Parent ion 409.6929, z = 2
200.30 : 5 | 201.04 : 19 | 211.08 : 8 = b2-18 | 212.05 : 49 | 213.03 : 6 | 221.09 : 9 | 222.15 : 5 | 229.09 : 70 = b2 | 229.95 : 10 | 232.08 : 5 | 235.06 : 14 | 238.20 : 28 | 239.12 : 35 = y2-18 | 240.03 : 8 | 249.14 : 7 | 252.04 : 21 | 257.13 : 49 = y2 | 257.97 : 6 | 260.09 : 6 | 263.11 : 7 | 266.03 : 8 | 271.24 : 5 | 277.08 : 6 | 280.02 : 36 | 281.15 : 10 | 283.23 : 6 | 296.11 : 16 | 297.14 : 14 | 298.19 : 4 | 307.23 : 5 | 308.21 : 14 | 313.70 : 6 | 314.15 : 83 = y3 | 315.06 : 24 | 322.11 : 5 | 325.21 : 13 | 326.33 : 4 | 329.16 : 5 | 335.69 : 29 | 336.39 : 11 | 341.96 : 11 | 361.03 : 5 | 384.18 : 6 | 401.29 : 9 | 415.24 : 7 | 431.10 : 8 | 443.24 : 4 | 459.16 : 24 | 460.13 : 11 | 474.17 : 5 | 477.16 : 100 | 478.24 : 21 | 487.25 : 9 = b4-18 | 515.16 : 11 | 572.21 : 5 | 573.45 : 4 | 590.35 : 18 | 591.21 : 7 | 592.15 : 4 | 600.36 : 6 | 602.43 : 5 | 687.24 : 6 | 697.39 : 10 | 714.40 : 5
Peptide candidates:
1. NNIYGTH - probable
Modified residues: none | Molecular formula: C35H51N11O12 | Precursor error: -0.8 ppm | Intensity explained: 26% | Backbone bonds with an ion: 3 of 6 | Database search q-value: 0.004 | Observed mass: 817.371 Da | Residues whose order the peaks leave open: I3-Y4, T6-H7

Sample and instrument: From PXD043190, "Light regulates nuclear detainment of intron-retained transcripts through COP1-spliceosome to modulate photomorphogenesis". In terms of species, the sample is from Arabidopsis thaliana. Conditions of this sample: genotype: DCS5 overexpression (YFP tag); treatment: immunoprecipitation bait DCS5 (YFP tag). The peptides result from digestion with trypsin. Run on Orbitrap Fusion, fragmented with HCD.